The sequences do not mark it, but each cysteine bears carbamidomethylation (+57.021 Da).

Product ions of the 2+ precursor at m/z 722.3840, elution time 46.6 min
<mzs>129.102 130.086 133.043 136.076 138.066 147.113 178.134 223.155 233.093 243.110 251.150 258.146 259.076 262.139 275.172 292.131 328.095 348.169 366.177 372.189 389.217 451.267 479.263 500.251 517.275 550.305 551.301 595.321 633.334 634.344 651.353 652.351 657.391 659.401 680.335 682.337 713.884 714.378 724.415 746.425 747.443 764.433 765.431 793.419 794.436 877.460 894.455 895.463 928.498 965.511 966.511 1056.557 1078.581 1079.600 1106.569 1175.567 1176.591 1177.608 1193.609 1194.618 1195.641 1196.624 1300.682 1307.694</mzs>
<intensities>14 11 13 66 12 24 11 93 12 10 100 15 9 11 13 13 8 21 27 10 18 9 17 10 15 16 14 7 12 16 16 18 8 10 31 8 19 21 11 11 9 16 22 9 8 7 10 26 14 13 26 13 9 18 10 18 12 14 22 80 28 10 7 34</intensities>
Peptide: HLDLATIYQNQK
Est. probability: 0.99
PTMs: none; Matched intensity: 56%; Bonds covered: 10 of 11; Protein match: D-xylose reductase [NAD(P)H] (AO090023000264, Q2UHY1); Protein positions: 44-55; Organism: Aspergillus oryzae; Stretches of unproven order: H1-L2
Ions assigned:
| m/z | ion |
|---|---|
| 251.150 | b(2)+ |
| 223.155 | a(2)+ |
| 136.076 | Y immonium |
| 680.335 | y(5)+ |
| 366.177 | b(3)+ |
| 147.113 | y(1)+ |
| 1193.609 | y(10)+ |
| 348.169 | b(3)-H2O+ |
| 713.884 | precursor-NH3++ |
| 389.217 | y(3)+ |
| 479.263 | b(4)+ |
| 550.305 | b(5)+ |
| 651.353 | b(6)+ |
| 764.433 | b(7)+ |
| 258.146 | y(2)-NH3+ |
| 517.275 | y(4)+ |
| 129.102 | y(1)-H2O+ |
| 965.511 | y(8)+ |
| 292.131 | int YQ |
| 275.172 | y(2)+ |
| 1176.591 | y(10)-NH3+ |
| 633.334 | b(6)-H2O+ |
| 130.086 | y(1)-NH3+ |
| 746.425 | b(7)-H2O+ |
| 243.110 | int QN |
| 894.455 | y(7)+ |
| 372.189 | y(3)-NH3+ |
| 500.251 | y(4)-NH3+ |
| 1078.581 | y(9)+ |
| 793.419 | y(6)+ |
| 451.267 | a(4)+ |

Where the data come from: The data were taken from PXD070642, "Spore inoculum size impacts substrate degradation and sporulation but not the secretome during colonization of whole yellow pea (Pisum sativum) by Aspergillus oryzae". Species in the dataset: Lathyrus oleraceus and Aspergillus oryzae RIB40. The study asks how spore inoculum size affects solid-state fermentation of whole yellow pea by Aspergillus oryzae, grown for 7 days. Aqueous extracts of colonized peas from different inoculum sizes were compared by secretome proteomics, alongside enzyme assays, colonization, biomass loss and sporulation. Recorded for this sample: material: aqueous extract of colonized pea; time: 7 days; medium: whole yellow pea (solid-state fermentation). Digestion was done with trypsin. Spectrometer: Orbitrap Exploris 480.